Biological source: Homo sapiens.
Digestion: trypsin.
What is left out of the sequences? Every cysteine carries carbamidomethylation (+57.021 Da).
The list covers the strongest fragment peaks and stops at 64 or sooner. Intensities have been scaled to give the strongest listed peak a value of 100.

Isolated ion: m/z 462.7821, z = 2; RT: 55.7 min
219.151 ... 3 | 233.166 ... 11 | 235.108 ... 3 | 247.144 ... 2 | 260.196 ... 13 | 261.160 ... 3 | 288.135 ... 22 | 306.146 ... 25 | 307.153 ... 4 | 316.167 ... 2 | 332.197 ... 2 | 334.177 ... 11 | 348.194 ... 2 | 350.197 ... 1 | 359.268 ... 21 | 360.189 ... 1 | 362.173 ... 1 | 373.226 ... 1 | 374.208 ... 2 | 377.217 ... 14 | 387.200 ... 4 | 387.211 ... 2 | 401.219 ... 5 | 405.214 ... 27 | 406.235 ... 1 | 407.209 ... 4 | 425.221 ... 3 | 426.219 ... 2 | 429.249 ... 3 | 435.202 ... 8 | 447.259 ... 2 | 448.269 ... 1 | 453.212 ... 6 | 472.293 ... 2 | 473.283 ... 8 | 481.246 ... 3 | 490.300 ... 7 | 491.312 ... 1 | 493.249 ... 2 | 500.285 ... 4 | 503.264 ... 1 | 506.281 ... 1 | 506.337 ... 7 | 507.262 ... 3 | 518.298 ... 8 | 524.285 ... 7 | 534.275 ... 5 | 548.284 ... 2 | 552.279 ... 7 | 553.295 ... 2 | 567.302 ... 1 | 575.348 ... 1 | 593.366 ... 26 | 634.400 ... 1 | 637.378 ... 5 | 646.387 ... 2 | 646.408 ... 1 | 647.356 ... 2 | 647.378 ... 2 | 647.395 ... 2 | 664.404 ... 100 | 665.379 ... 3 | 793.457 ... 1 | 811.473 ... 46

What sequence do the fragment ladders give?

Precursor record: m/z 462.7821 | charge 2+ | neutral mass 923.550 Da.

y ladder from the C-terminus, baseline water + proton = 19.018:
y2 260.196: +241.178 = possibly K + L/I (order not shown)
y3 359.268: +99.072 = V
y4 506.337: +147.069 = F
y5 593.366: +87.029 = S
y6 664.404: +71.038 = A
y7 811.473: +147.069 = F
Step from the final y ion to the whole peptide (MH+): 113.08 = L/I

b series, N-terminal end first, starting from the mass of a proton (1.007):
b2 261.160: +260.153 = possibly F + L/I (order not shown)
b3 332.197: +71.037 = A

These singly charged ions give only part of the sequence: LFASFV(241.178 Da). Any L could be I.

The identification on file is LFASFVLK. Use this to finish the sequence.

LK weighs 241.179, for the gap of 241.178.
Calculated mass 923.548 Da; observed 923.550 Da.

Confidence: almost certain
Peak identities: y2 (260.196), y3 (359.268), y4 (506.337), y5 (593.366), y6 (664.404), y7 (811.473), y7++ (406.235), b2 (261.160), b3 (332.197), y5-H2O (575.348), y6-H2O (646.387), y6-NH3 (647.378), y7-H2O (793.457), b4-H2O (401.219), b5-H2O (548.284), b6-H2O (647.356), a2 (233.166), int. FV-CO (219.151), int. SF (235.108), int. FV (247.144), int. FAS-H2O (288.135), int. FAS (306.146), int. SFV-H2O (316.167), int. SFV (334.177), int. ASFV (405.214), int. SFVL (447.259), int. FASF (453.212)